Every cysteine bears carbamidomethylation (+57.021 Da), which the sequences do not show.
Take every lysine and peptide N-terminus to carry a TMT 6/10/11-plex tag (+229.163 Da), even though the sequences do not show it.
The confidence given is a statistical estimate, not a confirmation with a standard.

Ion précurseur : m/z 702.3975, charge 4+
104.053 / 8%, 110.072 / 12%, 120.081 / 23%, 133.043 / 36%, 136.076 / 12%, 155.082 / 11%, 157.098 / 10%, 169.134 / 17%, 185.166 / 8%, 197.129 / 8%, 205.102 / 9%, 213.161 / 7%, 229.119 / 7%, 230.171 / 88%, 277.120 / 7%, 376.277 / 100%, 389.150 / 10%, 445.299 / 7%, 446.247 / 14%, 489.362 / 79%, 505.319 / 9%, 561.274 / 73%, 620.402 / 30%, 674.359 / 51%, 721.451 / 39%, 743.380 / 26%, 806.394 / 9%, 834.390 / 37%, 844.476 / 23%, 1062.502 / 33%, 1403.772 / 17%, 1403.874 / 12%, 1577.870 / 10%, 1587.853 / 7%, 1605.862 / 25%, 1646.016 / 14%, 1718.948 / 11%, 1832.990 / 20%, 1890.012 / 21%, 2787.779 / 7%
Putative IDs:
1. TDDLCLDVSKLNGPVTMLK, near certain
Calculated monoisotopic mass: 2805.5589 Da
Error: +0.7 ppm
Bonds covered: 14 of 18
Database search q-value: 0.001
Source protein: Polypeptide N-acetylgalactosaminyltransferase 1 (GALNT1, Q10472)
Location: 478-496
Taxon: Homo sapiens
Interpreted peaks:
- 376.277: y1
- 489.362: y2
- 620.402: y3
- 721.451: y4
- 1646.016: y11
- 446.247: b2
- 561.274: b3
- 674.359: b4
- 834.390: b5
- 1062.502: b7
- 1605.862: b10
- 1718.948: b11
- 1832.990: b12
- 1890.012: b13
- 1587.853: b10-H2O
- 806.394: a5
- 1577.870: a10
- 155.082: int. GP
- 169.134: int. PV-CO
- 197.129: int. PV
- 229.119: int. DL
- 389.150: int. DLC
- 445.299: int. SK
- 104.053: M immonium
- 133.043: C(cam) immonium
- 230.171: cleaved tag

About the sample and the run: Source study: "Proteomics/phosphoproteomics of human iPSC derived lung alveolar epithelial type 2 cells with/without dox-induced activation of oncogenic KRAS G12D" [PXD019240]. The sample comes from Homo sapiens. Sample conditions: strain: iPSC line with NKX2-1 GFP and SFTPC tdTomato reporters; material: iPSC-derived alveolar epithelial type 2 cells; genotype: doxycycline-inducible KRAS G12D in AAVS1; extract: whole proteome; tmt mix: doxycycline vs vehicle. The protein sample was treated with trypsin for digestion. The mass spectrometer used for acquisition was Q Exactive HF-X. Note that fragments of known charge are reported as if singly charged.